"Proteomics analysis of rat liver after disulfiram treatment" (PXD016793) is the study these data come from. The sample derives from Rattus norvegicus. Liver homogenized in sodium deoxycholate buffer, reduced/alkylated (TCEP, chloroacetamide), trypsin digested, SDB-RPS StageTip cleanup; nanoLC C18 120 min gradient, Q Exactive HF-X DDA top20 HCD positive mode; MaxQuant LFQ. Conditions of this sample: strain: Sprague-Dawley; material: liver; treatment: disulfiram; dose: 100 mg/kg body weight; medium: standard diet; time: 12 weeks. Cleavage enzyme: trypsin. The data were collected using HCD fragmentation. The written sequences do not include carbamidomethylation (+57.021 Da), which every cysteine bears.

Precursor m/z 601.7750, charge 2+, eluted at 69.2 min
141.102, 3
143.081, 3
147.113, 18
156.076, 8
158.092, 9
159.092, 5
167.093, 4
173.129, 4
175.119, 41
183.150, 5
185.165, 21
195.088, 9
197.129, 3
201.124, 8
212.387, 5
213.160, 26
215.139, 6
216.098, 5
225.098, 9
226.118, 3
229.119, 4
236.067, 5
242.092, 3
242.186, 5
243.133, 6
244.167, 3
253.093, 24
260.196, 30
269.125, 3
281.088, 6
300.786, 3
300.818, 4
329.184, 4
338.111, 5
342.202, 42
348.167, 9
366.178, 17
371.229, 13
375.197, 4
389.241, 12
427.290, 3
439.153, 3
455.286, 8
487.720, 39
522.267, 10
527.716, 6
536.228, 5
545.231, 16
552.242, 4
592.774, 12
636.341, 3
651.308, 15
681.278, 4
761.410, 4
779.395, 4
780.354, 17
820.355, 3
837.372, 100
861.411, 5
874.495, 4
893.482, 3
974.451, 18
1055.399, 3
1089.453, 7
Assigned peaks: 837.372 y7 | 175.119 y1 | 487.720 y8++ | 253.093 internal DH | 366.178 b3 | 780.354 y6 | 545.231 y9++ | 651.308 y5 | 592.774 precursor-H2O++ | 522.267 y4 | 195.088 internal HG | 158.092 y1-NH3 | 348.167 b3-H2O | 225.098 internal DH-CO | 201.124 a2 | 1089.453 y9 | 536.228 y9-H2O++ | 552.242 b5 | 681.278 b6 | 229.119 b2 | 375.197 y3 | 167.093 internal HG-CO | 820.355 y7-NH3
Putative peptide: IDHGEEFAER, 99%
Modified residues: none
Chemical formula: C51H75N15O19
Calculated mass: 1201.5364 Da
Precursor mass error: -0.8 ppm
Bonds covered: 8 of 9
Neutral mass: 1201.535 Da
Peptide ends: one end was not made by the enzyme
Order not fixed by the main ion series: A8-E9